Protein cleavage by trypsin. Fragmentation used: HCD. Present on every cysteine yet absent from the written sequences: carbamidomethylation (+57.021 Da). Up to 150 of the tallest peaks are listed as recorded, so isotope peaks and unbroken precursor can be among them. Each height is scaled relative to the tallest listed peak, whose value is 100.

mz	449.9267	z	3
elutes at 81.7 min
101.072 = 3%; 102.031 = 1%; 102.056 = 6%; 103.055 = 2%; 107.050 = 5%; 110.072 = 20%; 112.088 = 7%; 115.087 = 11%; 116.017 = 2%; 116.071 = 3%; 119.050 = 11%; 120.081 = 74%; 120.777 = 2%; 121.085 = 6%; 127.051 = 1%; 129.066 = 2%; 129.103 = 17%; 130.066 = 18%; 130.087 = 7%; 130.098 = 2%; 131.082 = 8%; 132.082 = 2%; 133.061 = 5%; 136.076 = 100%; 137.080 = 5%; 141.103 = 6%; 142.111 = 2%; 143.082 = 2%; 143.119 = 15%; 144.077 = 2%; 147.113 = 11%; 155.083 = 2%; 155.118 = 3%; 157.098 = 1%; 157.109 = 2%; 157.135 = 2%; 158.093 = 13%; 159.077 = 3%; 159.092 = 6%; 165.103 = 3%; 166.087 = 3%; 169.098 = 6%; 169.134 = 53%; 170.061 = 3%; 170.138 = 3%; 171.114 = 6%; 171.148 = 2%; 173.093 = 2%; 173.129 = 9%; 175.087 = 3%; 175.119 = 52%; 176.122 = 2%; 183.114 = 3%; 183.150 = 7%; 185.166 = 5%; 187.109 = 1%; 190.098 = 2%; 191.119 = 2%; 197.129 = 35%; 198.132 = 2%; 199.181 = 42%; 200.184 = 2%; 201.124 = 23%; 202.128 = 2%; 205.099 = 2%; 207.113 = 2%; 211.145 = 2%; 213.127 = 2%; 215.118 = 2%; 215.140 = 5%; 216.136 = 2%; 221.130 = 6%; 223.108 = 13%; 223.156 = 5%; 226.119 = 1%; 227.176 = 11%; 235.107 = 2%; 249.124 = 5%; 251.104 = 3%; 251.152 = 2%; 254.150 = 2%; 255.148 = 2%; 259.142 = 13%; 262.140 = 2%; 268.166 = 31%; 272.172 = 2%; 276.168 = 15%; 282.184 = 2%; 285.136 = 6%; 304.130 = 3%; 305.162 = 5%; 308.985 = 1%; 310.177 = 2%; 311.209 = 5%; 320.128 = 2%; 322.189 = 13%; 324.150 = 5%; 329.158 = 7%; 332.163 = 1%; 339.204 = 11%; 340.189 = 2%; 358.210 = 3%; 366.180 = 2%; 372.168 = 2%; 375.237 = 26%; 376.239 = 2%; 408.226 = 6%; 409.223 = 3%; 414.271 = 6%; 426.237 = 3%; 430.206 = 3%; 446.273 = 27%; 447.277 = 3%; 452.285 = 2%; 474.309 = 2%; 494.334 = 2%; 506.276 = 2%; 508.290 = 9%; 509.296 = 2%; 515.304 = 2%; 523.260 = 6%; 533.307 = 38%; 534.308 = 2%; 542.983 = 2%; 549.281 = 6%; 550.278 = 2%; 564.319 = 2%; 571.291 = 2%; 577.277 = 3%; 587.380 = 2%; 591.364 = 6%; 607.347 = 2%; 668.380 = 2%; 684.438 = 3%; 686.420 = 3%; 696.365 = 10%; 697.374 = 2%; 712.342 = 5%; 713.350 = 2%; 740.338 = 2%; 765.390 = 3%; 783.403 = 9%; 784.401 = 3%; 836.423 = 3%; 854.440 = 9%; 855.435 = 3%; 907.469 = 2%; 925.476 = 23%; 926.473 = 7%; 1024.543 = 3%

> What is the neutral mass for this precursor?
Taking the proton mass 1.00728 off the m/z and then multiplying by 3 gives 1346.758 Da.

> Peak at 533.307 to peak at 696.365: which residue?
Here the gap is 163.058, a match for tyrosine (Y) with its residue mass of 163.063.

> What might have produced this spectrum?
ILPVAASYSAVTR
Est. probability: 0.99
Next best: none in contention

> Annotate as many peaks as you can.
112.088 → immonium R-NH3
136.076 → immonium Y
137.080 → immonium Y+i
157.109 → y1-H2O
158.093 → y1-NH3
175.119 → y1
176.122 → y1+i
199.181 → a2
200.184 → a2+i
227.176 → b2
259.142 → y2-NH3
268.166 → internal PVA
276.168 → y2
339.204 → internal PVAA
358.210 → y3-NH3
375.237 → y3
376.239 → y3+i
426.237 → internal PVAAS
446.273 → y4
447.277 → y4+i
494.334 → b5
533.307 → y5
534.308 → y5+i
696.365 → y6
697.374 → y6+i
765.390 → y7-H2O
783.403 → y7
784.401 → y7+i
836.423 → y8-H2O
854.440 → y8
907.469 → y9-H2O
925.476 → y9
926.473 → y9+i
1024.543 → y10